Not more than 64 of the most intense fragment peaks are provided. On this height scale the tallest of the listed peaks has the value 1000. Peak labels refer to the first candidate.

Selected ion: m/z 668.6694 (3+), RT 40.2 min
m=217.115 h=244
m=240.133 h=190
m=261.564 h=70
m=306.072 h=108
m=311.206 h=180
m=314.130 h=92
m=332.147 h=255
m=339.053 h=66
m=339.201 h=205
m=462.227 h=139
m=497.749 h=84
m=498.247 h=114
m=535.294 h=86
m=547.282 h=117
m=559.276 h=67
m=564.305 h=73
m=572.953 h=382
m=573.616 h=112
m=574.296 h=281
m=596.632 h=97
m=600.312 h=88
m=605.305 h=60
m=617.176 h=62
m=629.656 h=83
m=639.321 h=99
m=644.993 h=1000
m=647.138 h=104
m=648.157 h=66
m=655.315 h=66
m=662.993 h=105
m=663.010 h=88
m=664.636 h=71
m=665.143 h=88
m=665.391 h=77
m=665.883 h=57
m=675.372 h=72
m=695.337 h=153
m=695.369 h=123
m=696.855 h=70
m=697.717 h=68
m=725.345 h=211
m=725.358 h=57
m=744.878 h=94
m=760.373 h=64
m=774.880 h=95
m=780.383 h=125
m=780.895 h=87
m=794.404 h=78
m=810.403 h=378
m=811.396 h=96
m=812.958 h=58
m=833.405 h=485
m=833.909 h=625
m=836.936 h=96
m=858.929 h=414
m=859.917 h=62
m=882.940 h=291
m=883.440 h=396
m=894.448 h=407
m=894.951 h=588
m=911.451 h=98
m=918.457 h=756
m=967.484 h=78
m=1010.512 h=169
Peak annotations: 217.115 (y2); 332.147 (y3); 695.369 (y6); 810.403 (y7); 911.451 (y8); 1010.512 (y9); 574.296 (y10 2+); 833.405 (y14 2+); 882.940 (y15 2+); 918.457 (y16 2+); 644.993 (y17 3+); 240.133 (b3); 339.201 (b4); 497.749 (b9 2+); 547.282 (b10 2+); 655.315 (b12 2+); 780.383 (b14 2+); 836.936 (b15 2+); 894.448 (b16 2+); 314.130 (y3-H2O); 311.206 (a4); 662.993 (parent-NH3 3+); 600.312 (internal-PAVGQF); 833.909 (y14 2+ isotope); 883.440 (y15 2+ isotope); 894.951 (b16 2+ isotope)
Candidate sequences:
1. APAVGQFWHVTDLHLDPT - 0.99
Mods: none | Formula: C93H134N24O26 | Theoretical neutral mass: 2002.9901 Da | Precursor mass error: -1.9 ppm | Explained intensity: 65% | Bonds covered: 12 of 17 | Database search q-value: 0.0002 | Protein's organism: Mus musculus | Observed mass: 2002.986 Da

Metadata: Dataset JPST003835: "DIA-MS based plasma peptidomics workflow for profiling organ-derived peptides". Organism of origin: Mus musculus. Conditions of this sample: material: kidney; extract: endogenous peptide extract. Measurement was carried out with no protease digestion. Acquisition was done on timsTOF HT.